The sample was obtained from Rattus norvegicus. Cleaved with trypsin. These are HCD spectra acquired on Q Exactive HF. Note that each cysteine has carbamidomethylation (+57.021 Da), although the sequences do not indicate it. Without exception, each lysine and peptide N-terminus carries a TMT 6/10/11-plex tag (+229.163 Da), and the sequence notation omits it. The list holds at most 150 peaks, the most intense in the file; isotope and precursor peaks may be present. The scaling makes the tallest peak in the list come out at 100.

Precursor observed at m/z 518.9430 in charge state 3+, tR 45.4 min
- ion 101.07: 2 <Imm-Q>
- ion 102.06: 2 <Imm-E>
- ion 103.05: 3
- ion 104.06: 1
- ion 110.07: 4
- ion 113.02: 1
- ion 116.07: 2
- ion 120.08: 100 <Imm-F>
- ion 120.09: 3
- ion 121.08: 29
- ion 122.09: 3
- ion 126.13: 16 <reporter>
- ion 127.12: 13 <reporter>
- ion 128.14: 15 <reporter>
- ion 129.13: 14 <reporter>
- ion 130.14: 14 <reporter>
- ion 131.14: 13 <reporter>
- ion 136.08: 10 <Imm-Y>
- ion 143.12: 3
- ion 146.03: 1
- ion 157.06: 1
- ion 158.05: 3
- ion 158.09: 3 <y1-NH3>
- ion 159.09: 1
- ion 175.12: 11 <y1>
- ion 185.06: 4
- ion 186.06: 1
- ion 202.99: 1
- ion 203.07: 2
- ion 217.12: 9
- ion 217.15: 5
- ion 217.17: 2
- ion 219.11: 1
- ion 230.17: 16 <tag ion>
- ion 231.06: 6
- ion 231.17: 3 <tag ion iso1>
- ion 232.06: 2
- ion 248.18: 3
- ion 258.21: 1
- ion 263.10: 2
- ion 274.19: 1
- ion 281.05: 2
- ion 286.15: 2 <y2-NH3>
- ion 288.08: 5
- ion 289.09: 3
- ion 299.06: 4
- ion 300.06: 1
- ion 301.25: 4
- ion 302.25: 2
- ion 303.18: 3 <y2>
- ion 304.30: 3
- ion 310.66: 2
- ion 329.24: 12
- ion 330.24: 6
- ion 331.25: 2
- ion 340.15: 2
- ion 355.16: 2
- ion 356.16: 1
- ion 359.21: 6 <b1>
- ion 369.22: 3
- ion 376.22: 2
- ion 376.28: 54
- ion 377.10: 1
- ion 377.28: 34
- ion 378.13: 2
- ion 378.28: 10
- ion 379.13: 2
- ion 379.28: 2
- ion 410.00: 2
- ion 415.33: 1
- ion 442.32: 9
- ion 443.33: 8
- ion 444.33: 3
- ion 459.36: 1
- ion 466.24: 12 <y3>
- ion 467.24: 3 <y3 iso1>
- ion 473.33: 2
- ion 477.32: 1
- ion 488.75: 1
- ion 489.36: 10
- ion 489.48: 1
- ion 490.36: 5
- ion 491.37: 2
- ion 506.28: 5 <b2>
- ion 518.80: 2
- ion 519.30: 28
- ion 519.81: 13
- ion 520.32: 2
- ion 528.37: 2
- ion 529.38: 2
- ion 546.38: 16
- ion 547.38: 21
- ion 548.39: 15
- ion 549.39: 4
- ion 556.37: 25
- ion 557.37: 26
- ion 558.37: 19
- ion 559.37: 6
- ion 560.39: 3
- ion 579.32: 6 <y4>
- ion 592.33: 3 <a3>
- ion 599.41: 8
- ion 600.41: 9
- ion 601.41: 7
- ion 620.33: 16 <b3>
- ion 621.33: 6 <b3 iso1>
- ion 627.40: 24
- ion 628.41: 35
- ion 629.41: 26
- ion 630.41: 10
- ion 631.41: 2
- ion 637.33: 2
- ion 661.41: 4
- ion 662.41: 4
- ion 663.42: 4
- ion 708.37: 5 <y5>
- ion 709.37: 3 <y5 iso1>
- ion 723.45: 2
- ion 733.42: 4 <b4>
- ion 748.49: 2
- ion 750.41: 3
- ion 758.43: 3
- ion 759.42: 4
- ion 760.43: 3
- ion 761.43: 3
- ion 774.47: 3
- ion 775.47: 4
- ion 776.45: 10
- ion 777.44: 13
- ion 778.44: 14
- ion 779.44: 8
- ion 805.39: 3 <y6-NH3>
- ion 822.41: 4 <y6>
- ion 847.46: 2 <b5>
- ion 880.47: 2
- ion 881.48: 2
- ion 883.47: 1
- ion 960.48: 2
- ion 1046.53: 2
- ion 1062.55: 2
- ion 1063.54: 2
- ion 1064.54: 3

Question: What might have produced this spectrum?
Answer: EFNLNELYQR - 0.99

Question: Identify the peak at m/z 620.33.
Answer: mz=620.33; ion=b3; description=the first 3 residues (EFN), charge 1+

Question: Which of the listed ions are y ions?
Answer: y1, y2, y3, y4, y5 and y6.

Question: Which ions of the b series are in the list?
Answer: b1, b2, b3, b4 and b5.

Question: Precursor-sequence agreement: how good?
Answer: Theory gives m/z 518.9420; the error is then +2.0 ppm.